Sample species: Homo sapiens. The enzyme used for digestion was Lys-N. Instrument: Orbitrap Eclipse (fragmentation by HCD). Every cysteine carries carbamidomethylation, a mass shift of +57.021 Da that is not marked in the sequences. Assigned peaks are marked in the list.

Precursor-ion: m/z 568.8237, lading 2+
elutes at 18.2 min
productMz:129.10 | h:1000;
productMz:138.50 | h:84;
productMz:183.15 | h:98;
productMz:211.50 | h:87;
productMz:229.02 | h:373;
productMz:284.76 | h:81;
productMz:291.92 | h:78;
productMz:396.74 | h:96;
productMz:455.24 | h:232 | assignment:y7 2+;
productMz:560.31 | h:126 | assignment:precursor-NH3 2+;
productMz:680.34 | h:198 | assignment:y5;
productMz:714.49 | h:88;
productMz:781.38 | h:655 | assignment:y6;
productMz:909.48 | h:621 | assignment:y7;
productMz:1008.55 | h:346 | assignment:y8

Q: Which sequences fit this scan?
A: KVKTIYRND (confidence 98%)